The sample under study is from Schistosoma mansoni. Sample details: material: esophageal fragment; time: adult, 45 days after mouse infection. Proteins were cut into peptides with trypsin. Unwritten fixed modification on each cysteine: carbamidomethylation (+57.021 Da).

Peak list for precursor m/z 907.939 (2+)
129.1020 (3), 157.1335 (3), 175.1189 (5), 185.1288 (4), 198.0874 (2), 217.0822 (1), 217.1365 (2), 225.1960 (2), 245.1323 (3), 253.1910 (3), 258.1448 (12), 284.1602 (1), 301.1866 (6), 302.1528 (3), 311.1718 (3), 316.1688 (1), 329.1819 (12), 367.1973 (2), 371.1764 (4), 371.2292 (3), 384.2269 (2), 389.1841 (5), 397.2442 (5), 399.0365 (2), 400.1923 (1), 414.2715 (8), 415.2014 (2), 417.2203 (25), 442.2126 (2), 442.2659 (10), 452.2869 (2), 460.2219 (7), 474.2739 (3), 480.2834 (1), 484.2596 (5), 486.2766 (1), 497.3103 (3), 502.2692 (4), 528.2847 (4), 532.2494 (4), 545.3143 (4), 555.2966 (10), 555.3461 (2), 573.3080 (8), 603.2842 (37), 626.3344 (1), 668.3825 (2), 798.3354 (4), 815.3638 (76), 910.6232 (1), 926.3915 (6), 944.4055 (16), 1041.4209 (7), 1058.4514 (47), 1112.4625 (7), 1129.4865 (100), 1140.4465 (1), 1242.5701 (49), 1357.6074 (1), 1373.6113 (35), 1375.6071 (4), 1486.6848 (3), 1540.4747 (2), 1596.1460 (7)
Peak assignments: 1129.4865 = y10, 815.3638 = y7, 1242.5701 = y11, 1058.4514 = y9, 603.2842 = y5, 1373.6113 = y12, 417.2203 = y3, 944.4055 = y8, 258.1448 = int(SGL), 329.1819 = b4, 555.2966 = b6-H2O, 442.2659 = b5, 414.2715 = a5, 573.3080 = b6, 1041.4209 = y9-NH3, 1112.4625 = y10-NH3, 926.3915 = y8-H2O, 301.1866 = a4, 175.1189 = y1, 389.1841 = int(SGLM), 798.3354 = y7-NH3, 545.3143 = a6, 185.1288 = b2, 532.2494 = y4, 1486.6848 = y13, 245.1323 = int(LM), 302.1528 = int(GLM), 311.1718 = b4-H2O, 157.1335 = a2, 217.1365 = int(LM-CO), 668.3825 = b7-H2O, 316.1688 = int(MIA), 400.1923 = y3-NH3
Call: LASGLMIANEPDADNQR
ID confidence: 99%
Elemental formula: C74H123N23O28S
Calculated monoisotopic mass: 1813.8629 Da
Cleavages seen: 12 of 16
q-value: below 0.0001
Measured neutral mass: 1813.863 Da